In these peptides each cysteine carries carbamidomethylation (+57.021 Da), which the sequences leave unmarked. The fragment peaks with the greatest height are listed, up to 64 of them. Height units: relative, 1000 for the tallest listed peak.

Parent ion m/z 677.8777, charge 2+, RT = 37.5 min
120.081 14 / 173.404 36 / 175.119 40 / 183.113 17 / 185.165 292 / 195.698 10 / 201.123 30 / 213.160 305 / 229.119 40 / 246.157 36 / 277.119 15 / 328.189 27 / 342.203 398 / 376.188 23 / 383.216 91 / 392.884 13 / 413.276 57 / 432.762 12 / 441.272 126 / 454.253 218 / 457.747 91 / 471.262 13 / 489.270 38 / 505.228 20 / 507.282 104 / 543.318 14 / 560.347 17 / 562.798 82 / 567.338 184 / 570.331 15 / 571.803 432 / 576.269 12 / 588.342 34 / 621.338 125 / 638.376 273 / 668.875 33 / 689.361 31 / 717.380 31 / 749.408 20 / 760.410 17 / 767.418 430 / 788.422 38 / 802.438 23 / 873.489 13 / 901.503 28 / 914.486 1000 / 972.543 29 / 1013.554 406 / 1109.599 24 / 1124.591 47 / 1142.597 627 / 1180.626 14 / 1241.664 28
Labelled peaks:
120.081,imm(F)
175.119,y1
185.165,a2
201.123,int. VE-28
213.160,b2
229.119,int. VE
246.157,y2
277.119,int. FE
328.189,int. VEV
342.203,b3
376.188,int. EVF
383.216,y3
413.276,a4
441.272,b4
454.253,y4
457.747,y8^2
505.228,int. EVFE
507.282,y9^2
560.347,a5
562.798,y10-18^2
567.338,y5
570.331,b5-18
571.803,y10^2
588.342,b5
621.338,y11^2
638.376,y6
668.875,parent-18^2
717.380,b6
749.408,y7-18
767.418,y7
788.422,b7
901.503,b8
914.486,y8
972.543,b9
1013.554,y9
1109.599,b10
1124.591,y10-18
1142.597,y10
1241.664,y11
Sequences that fit:
1. LVEVFEALAHAR, probability 99%
Mods: none
Precursor error: +0.3 ppm
Bonds covered: 11 of 11
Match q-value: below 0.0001
Protein: Putative formate dehydrogenase (FEAC_13830, A0A0D8FUU6)
Residues: 529-540
Organism: Ferrimicrobium acidiphilum
Observed mass: 1353.741 Da
Residues the ladder does not order: none

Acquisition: Taxonomy: Ferrimicrobium acidiphilum DSM 19497. Protease for the digest: trypsin. Instrument: Orbitrap Fusion, HCD.